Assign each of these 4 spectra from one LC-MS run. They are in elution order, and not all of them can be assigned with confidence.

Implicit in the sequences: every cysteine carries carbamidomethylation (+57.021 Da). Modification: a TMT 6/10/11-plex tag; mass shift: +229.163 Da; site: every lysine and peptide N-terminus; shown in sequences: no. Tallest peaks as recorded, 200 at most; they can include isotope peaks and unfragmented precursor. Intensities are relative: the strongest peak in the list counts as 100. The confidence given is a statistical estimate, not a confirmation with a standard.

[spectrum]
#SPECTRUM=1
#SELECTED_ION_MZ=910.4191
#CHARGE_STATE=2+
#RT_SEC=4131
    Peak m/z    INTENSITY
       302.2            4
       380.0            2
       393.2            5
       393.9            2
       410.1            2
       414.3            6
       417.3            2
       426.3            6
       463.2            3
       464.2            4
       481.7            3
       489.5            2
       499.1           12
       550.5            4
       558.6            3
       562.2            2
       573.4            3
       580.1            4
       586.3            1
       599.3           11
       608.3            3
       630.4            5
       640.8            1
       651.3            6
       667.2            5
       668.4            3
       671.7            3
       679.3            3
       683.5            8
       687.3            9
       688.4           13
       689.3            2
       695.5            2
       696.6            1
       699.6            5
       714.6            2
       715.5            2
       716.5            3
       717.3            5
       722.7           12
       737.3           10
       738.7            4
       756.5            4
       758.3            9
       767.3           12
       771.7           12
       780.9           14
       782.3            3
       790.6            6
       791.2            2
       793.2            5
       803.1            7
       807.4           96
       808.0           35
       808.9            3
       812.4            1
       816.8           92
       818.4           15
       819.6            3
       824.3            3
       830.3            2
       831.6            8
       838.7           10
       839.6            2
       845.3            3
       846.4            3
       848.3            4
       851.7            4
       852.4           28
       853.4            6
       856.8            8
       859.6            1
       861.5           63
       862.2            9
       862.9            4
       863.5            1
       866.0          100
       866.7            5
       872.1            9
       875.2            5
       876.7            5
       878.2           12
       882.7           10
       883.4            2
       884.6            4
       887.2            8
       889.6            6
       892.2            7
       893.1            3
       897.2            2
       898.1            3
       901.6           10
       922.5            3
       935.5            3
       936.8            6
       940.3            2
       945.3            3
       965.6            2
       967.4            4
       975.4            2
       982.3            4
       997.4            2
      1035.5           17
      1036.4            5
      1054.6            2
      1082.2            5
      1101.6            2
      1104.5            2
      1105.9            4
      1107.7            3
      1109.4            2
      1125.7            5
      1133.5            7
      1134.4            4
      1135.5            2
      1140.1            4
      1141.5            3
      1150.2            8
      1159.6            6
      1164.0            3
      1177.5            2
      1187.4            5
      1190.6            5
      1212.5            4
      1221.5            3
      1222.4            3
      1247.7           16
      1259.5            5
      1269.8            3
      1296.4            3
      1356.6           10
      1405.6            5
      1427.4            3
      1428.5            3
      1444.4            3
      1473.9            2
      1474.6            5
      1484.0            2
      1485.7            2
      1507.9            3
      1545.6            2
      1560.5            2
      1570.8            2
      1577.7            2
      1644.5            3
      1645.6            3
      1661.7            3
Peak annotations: [(573.4, "y6"), (630.4, "y7"), (687.3, "y8"), (967.4, "y10"), (1212.5, "y13"), (1356.6, "y15"), (393.2, "b1"), (464.2, "b2"), (608.3, "b4"), (695.5, "b5"), (1133.5, "b9"), (1190.6, "b10"), (1247.7, "b11"), (1560.5, "b14"), (940.3, "y11-H3PO4"), (922.5, "b8-H3PO4"), (1035.5, "b9-H3PO4"), (861.5, "parent-H3PO4++"), (901.6, "parent-H2O++"), (696.6, "b5 iso1"), (1036.4, "b9-H3PO4 iso1"), (1134.4, "b9 iso1")]
Proposed peptide: YASGSSAS[Phospho]LGGPESAVA
Match confidence: 65%
Close rivals: YASGSS[Phospho]ASLGGPESAVA (prob. 10%); YASGS[Phospho]SASLGGPESAVA (prob. 10%)
Taxon: Homo sapiens

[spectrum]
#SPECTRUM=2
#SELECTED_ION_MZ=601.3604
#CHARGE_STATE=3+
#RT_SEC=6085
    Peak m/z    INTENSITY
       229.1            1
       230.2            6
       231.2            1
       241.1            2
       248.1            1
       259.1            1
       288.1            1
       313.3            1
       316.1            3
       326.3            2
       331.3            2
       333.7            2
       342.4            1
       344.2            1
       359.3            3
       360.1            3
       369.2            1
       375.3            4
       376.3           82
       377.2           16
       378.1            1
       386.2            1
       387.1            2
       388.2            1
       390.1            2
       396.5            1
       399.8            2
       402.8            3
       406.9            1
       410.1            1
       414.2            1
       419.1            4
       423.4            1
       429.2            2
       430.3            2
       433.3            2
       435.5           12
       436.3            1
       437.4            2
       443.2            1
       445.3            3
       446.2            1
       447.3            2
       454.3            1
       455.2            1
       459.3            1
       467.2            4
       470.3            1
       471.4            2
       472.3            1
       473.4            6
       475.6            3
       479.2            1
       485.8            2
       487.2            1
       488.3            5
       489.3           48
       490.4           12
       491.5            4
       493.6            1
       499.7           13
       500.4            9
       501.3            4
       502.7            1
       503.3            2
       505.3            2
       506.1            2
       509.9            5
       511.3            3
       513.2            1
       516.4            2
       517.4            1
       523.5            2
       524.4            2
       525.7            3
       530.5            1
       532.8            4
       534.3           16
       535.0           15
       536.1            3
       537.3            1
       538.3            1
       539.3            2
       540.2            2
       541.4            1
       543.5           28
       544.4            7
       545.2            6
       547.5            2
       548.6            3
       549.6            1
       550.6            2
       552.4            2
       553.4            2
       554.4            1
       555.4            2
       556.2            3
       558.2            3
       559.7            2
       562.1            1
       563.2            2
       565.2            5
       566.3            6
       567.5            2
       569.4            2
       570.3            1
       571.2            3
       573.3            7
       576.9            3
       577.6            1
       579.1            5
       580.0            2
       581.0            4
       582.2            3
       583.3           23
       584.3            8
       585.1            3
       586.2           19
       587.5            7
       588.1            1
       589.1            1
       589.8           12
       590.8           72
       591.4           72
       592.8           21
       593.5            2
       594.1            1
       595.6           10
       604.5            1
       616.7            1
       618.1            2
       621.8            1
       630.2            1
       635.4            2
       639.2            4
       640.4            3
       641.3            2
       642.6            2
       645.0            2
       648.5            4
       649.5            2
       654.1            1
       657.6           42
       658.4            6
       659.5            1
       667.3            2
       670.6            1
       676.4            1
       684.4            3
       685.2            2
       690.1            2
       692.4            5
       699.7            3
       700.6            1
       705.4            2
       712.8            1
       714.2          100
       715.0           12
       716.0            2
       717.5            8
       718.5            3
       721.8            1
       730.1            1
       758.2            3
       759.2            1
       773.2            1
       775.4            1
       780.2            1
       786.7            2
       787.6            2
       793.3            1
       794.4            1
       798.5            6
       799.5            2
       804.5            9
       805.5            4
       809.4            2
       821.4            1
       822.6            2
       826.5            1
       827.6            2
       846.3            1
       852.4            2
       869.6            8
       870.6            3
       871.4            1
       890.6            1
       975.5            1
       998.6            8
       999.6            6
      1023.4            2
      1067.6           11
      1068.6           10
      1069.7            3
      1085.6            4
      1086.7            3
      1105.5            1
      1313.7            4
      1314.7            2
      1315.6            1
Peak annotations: [(376.3, "y1"), (489.3, "y2"), (717.5, "y4"), (804.5, "y5"), (555.4, "b3"), (684.4, "b4"), (798.5, "b5"), (869.6, "b6"), (435.5, "b6++"), (998.6, "b7"), (499.7, "b7++"), (1085.6, "b8"), (543.5, "b8++"), (1313.7, "b10"), (657.6, "b10++"), (714.2, "b11++"), (1067.6, "b8-H2O"), (534.3, "b8-H2O++"), (590.8, "b9-H2O++"), (595.6, "parent-H2O+++"), (377.2, "y1 iso1"), (490.4, "y2 iso1"), (718.5, "y4 iso1"), (799.5, "b5 iso1"), (805.5, "y5 iso1"), (870.6, "b6 iso1"), (999.6, "b7 iso1"), (1086.7, "b8 iso1"), (1314.7, "b10 iso1")]
Proposed peptide: IVIENAESIDLK
Match confidence: 99%
PTMs: only the fixed ones; Chemical formula: C75[13C]8H142N16[15N]2O25; Taxon: Homo sapiens

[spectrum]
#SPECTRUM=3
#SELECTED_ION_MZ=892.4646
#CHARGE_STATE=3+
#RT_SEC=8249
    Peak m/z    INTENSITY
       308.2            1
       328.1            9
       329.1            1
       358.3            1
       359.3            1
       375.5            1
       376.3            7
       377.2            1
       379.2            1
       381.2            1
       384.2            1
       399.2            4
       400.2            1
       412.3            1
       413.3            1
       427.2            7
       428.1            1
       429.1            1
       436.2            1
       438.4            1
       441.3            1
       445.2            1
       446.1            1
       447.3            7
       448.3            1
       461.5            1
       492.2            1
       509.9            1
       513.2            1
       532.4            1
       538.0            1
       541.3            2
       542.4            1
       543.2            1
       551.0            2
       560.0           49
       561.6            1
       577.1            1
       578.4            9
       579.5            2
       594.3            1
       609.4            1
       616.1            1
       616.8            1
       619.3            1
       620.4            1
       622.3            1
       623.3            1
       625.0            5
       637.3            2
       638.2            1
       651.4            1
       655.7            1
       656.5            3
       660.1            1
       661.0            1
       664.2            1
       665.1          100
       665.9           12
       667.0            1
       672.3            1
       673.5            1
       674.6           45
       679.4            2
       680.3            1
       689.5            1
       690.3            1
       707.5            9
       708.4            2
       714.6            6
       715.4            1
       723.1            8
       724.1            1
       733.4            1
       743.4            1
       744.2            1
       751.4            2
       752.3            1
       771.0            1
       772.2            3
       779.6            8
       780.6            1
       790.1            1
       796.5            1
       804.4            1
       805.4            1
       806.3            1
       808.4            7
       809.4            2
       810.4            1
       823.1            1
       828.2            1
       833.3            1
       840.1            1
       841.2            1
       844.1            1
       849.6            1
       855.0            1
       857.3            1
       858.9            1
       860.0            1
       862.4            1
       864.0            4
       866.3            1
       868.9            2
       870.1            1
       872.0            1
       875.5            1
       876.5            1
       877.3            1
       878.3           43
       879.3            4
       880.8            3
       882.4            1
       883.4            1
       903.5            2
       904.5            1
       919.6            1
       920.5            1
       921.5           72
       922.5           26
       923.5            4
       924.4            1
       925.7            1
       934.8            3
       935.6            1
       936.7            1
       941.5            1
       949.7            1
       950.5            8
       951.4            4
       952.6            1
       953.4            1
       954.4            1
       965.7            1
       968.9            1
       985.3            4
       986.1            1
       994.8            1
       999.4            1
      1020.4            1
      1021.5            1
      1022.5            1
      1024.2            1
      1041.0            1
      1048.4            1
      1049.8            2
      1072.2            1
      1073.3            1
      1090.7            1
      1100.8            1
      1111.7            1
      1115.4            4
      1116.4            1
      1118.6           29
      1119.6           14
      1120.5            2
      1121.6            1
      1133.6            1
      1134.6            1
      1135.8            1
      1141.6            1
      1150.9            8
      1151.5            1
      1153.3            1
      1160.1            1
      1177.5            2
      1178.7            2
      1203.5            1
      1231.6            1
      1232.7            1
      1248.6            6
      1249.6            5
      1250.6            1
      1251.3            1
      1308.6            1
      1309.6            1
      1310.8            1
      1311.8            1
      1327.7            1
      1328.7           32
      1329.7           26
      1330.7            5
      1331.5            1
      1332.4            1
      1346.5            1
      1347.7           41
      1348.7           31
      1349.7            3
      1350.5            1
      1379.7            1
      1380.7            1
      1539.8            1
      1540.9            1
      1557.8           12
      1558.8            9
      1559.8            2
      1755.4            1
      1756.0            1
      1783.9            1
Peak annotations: [(376.3, "y1"), (447.3, "y2"), (578.4, "y3"), (707.5, "y4"), (950.5, "y6"), (1118.6, "y8"), (560.0, "y8++"), (1328.7, "y10"), (665.1, "y10++"), (772.2, "y12++"), (878.3, "y14++"), (934.8, "y15++"), (808.4, "b5"), (921.5, "b6"), (1248.6, "b9"), (1347.7, "b10"), (674.6, "b10++"), (723.1, "b11++"), (1557.8, "b12"), (779.6, "b12++"), (1049.8, "b17++"), (427.2, "b2-H2O"), (377.2, "y1 iso1"), (428.1, "b2-H2O iso1"), (448.3, "y2 iso1"), (579.5, "y3 iso1"), (708.4, "y4 iso1"), (809.4, "b5 iso1"), (922.5, "b6 iso1"), (951.4, "y6 iso1"), (1119.6, "y8 iso1"), (1249.6, "b9 iso1"), (1348.7, "b10 iso1"), (1558.8, "b12 iso1")]
Proposed peptide: QSSFEIPDDVPLPAGWEMAK
Match confidence: 99%
PTMs: only the fixed ones; Chemical formula: C116[13C]8H189N25[15N]2O36S; Taxon: Homo sapiens

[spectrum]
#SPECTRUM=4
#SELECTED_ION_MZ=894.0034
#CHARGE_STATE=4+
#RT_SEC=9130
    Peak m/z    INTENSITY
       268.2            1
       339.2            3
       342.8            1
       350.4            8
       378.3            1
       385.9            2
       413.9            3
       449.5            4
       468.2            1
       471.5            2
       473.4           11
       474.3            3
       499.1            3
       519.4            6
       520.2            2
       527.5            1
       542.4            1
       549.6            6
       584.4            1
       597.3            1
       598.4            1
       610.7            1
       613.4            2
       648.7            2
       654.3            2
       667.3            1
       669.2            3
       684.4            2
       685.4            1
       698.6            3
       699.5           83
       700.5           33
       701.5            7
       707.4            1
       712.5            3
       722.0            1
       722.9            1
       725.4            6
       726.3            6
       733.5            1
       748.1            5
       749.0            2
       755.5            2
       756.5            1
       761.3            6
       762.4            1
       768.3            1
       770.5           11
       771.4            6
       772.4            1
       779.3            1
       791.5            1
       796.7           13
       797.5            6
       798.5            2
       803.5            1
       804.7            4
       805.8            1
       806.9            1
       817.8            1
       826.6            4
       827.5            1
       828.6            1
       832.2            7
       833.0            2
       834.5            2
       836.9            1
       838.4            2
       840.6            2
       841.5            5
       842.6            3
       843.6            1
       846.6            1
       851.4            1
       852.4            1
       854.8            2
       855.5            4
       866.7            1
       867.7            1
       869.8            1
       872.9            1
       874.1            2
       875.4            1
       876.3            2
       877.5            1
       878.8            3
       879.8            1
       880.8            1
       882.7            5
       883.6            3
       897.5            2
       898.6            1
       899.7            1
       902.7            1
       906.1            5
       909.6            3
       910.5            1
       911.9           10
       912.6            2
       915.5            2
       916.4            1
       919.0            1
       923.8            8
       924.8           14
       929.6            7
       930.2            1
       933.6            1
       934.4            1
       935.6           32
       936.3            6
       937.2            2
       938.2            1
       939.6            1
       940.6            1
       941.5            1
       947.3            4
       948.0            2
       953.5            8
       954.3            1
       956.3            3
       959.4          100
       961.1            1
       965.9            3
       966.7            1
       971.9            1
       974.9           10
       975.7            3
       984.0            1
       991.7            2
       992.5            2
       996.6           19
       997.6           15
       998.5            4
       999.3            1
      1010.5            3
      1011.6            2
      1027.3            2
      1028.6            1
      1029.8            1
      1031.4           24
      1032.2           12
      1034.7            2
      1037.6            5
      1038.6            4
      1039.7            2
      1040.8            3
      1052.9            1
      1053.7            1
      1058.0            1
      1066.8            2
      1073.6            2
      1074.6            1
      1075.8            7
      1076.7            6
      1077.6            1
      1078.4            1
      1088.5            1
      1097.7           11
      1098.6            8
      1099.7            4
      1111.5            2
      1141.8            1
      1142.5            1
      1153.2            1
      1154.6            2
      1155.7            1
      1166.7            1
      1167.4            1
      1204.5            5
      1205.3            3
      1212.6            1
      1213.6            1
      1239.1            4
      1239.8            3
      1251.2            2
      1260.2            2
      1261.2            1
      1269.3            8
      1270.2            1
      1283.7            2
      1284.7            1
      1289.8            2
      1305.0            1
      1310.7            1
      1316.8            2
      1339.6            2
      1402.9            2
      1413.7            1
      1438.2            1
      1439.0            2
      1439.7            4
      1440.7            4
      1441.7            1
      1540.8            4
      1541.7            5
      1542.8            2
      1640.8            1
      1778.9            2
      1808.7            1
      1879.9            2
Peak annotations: [(473.4, "y2"), (699.5, "y4"), (350.4, "y4++"), (770.5, "y5"), (841.5, "y6"), (1037.6, "y8"), (519.4, "y8++"), (712.5, "y11++"), (1154.6, "y21++"), (613.4, "b5"), (755.5, "b7"), (826.6, "b8"), (897.5, "b9"), (996.6, "b10"), (1097.7, "b11"), (796.7, "b17++"), (882.7, "b19++"), (1075.8, "b23++"), (974.9, "b21-H2O++"), (1031.4, "b22-H2O++"), (474.3, "y2 iso1"), (700.5, "y4 iso1"), (756.5, "b7 iso1"), (771.4, "y5 iso1"), (827.5, "b8 iso1"), (898.6, "b9 iso1"), (997.6, "b10 iso1"), (1038.6, "y8 iso1"), (1098.6, "b11 iso1")]
Proposed peptide: AVAAAAAAAVTPAAIAAATTTLAQEEPVAAPEPK
Match confidence: 99%
PTMs: only the fixed ones; Chemical formula: C153[13C]8H268N38[15N]2O50; Taxon: Homo sapiens

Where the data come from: The specimen is from Homo sapiens. Experimental condition: fraction: 5. Cleaved with trypsin. These are CID spectra acquired on Orbitrap Fusion Lumos. Fragment m/z values are accurate only to about 0.5.